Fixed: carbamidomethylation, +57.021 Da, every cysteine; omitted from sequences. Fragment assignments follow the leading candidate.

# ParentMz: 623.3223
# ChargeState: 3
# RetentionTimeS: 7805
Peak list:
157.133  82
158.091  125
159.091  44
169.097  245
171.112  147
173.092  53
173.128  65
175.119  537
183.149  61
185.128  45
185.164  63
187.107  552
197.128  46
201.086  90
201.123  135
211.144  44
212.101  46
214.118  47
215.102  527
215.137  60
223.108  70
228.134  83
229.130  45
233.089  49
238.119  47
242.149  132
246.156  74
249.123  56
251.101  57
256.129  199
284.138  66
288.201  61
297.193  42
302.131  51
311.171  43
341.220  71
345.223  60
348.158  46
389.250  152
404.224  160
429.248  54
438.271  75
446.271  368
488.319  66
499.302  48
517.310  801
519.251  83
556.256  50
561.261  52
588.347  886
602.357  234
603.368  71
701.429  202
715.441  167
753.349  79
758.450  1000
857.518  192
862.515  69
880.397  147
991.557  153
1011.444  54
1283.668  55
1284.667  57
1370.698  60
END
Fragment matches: 175.119 is y1 +R | 246.156 is y2 +A | 345.223 is y3 +V | 446.271 is y4 +T | 517.310 is y5 +A | 588.347 is y6 +A | 701.429 is y7 +L | 758.450 is y8 +G | 857.518 is y9 +V | 251.101 is b2 +YS | 880.397 is b8 | 1011.444 is b9 +M | 158.091 is y1-NH3 | 229.130 is y2-NH3 | 429.248 is y4-NH3 | 499.302 is y5-H2O | 233.089 is b2-H2O | 561.261 is b5-H2O | 223.108 is a2 | 157.133 is int(LA-CO) | 171.112 is int(GL) | 173.092 is int(TA) | 173.128 is int(TV-CO) | 185.128 is int(LA) | 197.128 is int(LT-H2O) | 201.086 is int(AE) | 201.123 is int(TV) | 215.137 is int(LT) | 228.134 is int(NL) | 242.149 is int(GLA) | 302.131 is int(TAE) | 341.220 is int(VGLA)
Putative IDs:
1. YSTNLTAEMVGLAATVAR - 99%
Modifications: none | Calculated mass: 1866.9509 Da | Precursor error: -3.1 ppm | Matched intensity: 61% | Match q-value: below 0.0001 | Taxon: Ruegeria pomeroyi | Neutral mass: 1866.945 Da

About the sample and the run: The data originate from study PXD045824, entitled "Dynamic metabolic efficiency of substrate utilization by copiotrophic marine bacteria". Species in the dataset: Alteromonas macleodii and Ruegeria pomeroyi DSS-3. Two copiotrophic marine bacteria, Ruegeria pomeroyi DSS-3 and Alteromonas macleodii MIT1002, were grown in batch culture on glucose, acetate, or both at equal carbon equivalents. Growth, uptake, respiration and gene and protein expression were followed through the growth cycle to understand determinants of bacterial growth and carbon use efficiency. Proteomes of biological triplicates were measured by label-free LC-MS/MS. Proteolytic enzyme: trypsin. Source instrument: Orbitrap Fusion.